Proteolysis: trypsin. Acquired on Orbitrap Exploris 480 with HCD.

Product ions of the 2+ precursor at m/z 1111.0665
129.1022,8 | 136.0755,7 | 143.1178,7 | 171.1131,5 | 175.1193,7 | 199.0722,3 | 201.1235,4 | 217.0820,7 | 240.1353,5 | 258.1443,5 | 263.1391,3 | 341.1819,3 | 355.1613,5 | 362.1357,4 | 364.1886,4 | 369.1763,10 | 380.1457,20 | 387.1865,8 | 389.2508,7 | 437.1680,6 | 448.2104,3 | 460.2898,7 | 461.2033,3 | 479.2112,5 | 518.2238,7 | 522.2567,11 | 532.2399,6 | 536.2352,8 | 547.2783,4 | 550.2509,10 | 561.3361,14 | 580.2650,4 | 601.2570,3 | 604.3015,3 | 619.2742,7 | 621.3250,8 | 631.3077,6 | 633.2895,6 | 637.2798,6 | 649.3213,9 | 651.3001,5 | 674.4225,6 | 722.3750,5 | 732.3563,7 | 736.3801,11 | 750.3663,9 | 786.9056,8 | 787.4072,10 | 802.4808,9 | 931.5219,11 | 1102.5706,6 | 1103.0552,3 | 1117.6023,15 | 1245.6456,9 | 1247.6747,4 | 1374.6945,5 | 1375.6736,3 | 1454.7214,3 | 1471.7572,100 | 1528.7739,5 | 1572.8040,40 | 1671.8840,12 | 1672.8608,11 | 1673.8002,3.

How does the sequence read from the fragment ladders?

From precursor m/z 1111.0665 and charge 2+, the neutral mass comes to 2220.118 Da.

y series, reading in from the C-terminus, initial value water plus a proton (19.018):
y1 175.1193: +156.1015 = R
y3 389.2508: +214.1315 = a mass that would fit L/I + T
y4 460.2898: +71.0390 = A
y5 561.3361: +101.0463 = T
y6 674.4225: +113.0864 = L/I
y7 802.4808: +128.0583 = Q
y8 931.5219: +129.0411 = E
y9 1117.6023: +186.0804 = W
y10 1245.6456: +128.0433 = Q
y11 1374.6945: +129.0489 = E
y12 1471.7572: +97.0627 = P
y13 1572.8040: +101.0468 = T
y14 1671.8840: +99.0800 = V
End of the y ladder to MH+: 549.24 = an unassigned stretch

b series, N-terminal end first, starting from the mass of a proton (1.007):
b2 171.1131: +170.1058 = a mass that would fit A + V, or G + L/I
b3 258.1443: +87.0312 = S
b4 387.1865: +129.0422 = E
b5 550.2509: +163.0644 = Y
b6 649.3213: +99.0704 = V
b7 750.3663: +101.0450 = T

So far the sequence reads [170.1058]SEYVTPEQWEQLTA[214.1315]R, with masses in place of the unread parts. Read L as L or I.

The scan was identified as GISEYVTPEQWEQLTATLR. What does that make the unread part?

Gap 170.1058 -> GI (170.106)
Gap 214.1315 -> TL (214.132)
Whole peptide: calculated 2220.106 Da, measured 2220.118.

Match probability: 99%
Peak annotations: 1471.7572 -> y12+, 1572.8040 -> y13+, 380.1457 -> int(SEY), 1117.6023 -> y9+, 561.3361 -> y5+, 1671.8840 -> y14+, 736.3801 -> y12++, 931.5219 -> y8+, 522.2567 -> a5+, 787.4072 -> y13++ isotope, 550.2509 -> b5+, 369.1763 -> b4-H2O+, 750.3663 -> b7+, 802.4808 -> y7+, 649.3213 -> b6+, 1245.6456 -> y10+, 786.9056 -> y13++, 387.1865 -> b4+, 621.3250 -> a6+, 217.0820 -> int(SE), 143.1178 -> a2+, 175.1193 -> y1+, 732.3563 -> b7-H2O+, 389.2508 -> y3+, 136.0755 -> immonium Y, 460.2898 -> y4+, 674.4225 -> y6+, 532.2399 -> b5-H2O+, 631.3077 -> b6-H2O+, 1374.6945 -> y11+, 171.1131 -> b2+, 258.1443 -> b3+, 722.3750 -> a7+, 355.1613 -> int(PEQ), 240.1353 -> b3-H2O+, 479.2112 -> int(SEYV), 364.1886 -> int(YVT), 362.1357 -> int(SEY-H2O), 201.1235 -> int(IS), 263.1391 -> int(YV), 1454.7214 -> y12-NH3+, 199.0722 -> int(SE-H2O)